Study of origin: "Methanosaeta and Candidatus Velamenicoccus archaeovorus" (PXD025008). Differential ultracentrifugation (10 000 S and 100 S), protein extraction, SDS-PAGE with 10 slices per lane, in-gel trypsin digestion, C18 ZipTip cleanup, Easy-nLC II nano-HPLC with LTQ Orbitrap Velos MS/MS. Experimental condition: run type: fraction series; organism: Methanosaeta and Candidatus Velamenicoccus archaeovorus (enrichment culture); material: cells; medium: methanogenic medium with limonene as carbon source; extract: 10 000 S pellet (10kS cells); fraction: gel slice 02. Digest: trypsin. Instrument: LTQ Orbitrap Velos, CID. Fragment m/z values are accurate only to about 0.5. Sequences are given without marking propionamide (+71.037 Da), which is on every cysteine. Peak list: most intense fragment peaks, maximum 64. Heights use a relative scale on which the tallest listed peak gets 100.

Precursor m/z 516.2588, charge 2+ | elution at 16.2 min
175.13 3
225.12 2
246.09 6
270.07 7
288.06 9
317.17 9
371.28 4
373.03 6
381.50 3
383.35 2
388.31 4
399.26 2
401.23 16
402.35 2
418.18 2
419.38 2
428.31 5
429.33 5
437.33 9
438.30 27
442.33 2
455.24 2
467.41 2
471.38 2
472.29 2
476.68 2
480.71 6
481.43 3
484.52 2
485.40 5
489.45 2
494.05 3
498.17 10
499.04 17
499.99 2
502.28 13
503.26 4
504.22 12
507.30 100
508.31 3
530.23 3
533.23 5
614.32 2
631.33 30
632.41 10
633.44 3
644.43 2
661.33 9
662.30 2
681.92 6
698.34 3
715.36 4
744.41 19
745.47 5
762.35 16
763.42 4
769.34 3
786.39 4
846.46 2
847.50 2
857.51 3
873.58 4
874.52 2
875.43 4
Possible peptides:
  ASEIENAAAR (very strong)
Molecular formula: C41H70N14O17 | Calculated mass: 1030.5043 Da | Explained intensity: 61% | Backbone bonds with an ion: 9 of 9 | Precursor neutral mass: 1030.503 Da | Order not fixed by the main ion series: none
Ions assigned: prec-H2O 2+ (507.30), y6 (631.33), y7 (744.41), b4 (401.23), y5 (502.28), y6 M+1 (632.41), b3 (288.06), y8 2+ (437.33), y3 (317.17), b3-H2O (270.07), y9 2+ (480.71), y2 (246.09), y7 M+1 (745.47), y8 (873.58), y4 (388.31), b8 (786.39), b7 (715.36), y5 M+1 (503.26), y4-NH3 (371.28), b9 (857.51), b8-NH3 (769.34), y1 (175.13), b7-NH3 (698.34), b5 (530.23), b4 M+1 (402.35), y8 M+1 (874.52), b6 (644.43)